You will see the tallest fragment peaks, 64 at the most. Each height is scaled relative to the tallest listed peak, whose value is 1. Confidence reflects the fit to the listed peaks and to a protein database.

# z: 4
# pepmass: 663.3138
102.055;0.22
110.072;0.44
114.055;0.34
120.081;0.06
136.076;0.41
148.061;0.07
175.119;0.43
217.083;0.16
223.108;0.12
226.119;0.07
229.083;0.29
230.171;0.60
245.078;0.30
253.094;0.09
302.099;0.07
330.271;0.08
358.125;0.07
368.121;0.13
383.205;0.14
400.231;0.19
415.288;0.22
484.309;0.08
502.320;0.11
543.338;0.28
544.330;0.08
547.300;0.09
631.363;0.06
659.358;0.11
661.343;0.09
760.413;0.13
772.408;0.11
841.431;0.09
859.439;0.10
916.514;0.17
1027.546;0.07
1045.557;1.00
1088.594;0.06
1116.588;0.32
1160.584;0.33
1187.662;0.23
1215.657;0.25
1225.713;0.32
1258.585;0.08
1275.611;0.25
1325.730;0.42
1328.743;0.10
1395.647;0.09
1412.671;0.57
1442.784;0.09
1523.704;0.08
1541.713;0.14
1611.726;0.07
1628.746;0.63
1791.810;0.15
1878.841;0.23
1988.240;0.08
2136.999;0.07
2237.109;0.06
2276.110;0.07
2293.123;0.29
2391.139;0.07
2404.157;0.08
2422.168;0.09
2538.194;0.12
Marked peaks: 1045.557: y8, 1628.746: y13, 230.171: tag ion, 1412.671: y11, 110.072: imm. H, 175.119: y1, 136.076: imm. Y, 114.055: b1, 1160.584: y9, 245.078: internal DE, 229.083: b2, 2293.123: y17, 1275.611: y10, 1878.841: y15, 415.288: internal GK(tmt), 102.055: imm. E, 400.231: y3, 916.514: y7, 217.083: internal SE, 1791.810: y14, 383.205: y3-NH3, 1541.713: y12, 760.413: y6, 368.121: internal HDD, 659.358: internal DEGK(tmt), 772.408: b5, 502.320: internal GK(tmt)S, 859.439: b6, 2422.168: y18, 253.094: internal HD, 841.431: b6-H2O, 661.343: y5, 1395.647: y11-NH3, 547.300: y4, 544.330: internal EGK(tmt), 2404.157: y18-H2O, 1523.704: y12-H2O, 484.309: internal GK(tmt)S-H2O, 1258.585: y10-NH3, 2276.110: y17-NH3, 226.119: internal PQ, 302.099: internal DEG, 1027.546: y8-H2O, 358.125: b3, 1611.726: y13-NH3, 631.363: internal EGK(tmt)S, 120.081: imm. F
Leading candidate: (ac)-ADEGK(tmt)SYSEHDDERVNFPQR
Estimated probability: 99%
Modified residues: acetylation on the N-terminus and a TMT 6/10/11-plex tag on K5
Chemical formula: C109[13C]4H169N32[15N]O41
Mass error: +0.1 ppm
Share of listed intensity explained: 78%
Cleavages seen: 17 of 19
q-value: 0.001
Organism: Homo sapiens
Observed mass: 2649.226 Da
Order not fixed by the main ion series: G4-K5, P18-Q19

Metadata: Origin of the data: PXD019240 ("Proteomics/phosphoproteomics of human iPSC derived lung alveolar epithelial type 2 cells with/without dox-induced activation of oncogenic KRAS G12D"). The sample originates from Homo sapiens. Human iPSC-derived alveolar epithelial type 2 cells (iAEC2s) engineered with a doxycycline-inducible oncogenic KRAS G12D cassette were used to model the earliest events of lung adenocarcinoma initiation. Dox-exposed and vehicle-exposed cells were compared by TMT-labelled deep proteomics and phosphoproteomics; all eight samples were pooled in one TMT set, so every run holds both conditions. Conditions of this sample: strain: iPSC line with NKX2-1 GFP and SFTPC tdTomato reporters; material: iPSC-derived alveolar epithelial type 2 cells; genotype: doxycycline-inducible KRAS G12D in AAVS1; extract: whole proteome; tmt mix: doxycycline vs vehicle. The digestion used trypsin. Instrument = Q Exactive HF-X. Charge deconvolution was applied to those fragments whose charge was readable.